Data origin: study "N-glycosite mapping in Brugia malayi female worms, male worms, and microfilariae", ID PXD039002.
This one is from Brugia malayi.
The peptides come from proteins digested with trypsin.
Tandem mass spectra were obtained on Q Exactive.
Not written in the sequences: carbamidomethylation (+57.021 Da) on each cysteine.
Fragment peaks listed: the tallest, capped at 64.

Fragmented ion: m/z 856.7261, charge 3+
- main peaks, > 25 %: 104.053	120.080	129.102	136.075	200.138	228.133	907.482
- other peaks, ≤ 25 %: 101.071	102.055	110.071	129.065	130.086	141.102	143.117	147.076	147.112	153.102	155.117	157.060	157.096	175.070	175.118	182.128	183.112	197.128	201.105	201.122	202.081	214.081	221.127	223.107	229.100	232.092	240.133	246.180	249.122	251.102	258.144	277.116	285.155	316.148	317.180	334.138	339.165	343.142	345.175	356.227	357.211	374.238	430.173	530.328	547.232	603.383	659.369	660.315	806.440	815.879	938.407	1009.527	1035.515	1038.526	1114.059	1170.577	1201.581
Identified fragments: 147.112: y1 +K, 246.180: y2 +V, 374.238: y3 +Q, 530.328: y5 +GV, 659.369: y6 +E, 806.440: y7 +F, 907.482: y8 +T, 1038.526: y9 +M, 1201.581: y10 +Y, 815.879: y14++, 175.070: b2 +SS, 232.092: b3 +G, 345.175: b4 +L, 547.232: b6 +SD, 660.315: b7 +L, 938.407: b9 +YD, 129.102: y1-H2O, 130.086: y1-NH3, 356.227: y3-H2O, 357.211: y3-NH3, 157.060: b2-H2O, 214.081: b3-H2O, 147.076: a2, 317.180: a4, 157.096: int GV, 183.112: int LS-H2O, 200.138: int VQ-CO, 201.105: int PM-CO, 201.122: int LS, 202.081: int NS, 221.127: int TF-CO, 223.107: int SY-CO, 228.133: int VQ, 229.100: int PM, 240.133: int SGL-H2O, 249.122: int TF, 251.102: int SY, 258.144: int SGL, 277.116: int FE, 285.155: int GVQ, 316.148: int LSD, 334.138: int FEG, 343.142: int PMN, 430.173: int PMNS, 101.071: Imm-Q, 102.055: Imm-E, 104.053: Imm-M, 120.080: Imm-F, 136.075: Imm-Y
Possible sequences:
#1 SSGLSDLYDPMNSYMTFEGVQVK (99%)
Elemental formula: C112H170N26O39S2; Mass error: +0.2 ppm; Intensity explained: 85%; Bond coverage: 15 of 22; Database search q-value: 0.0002; Organism: Brugia malayi; Precursor neutral mass: 2567.156 Da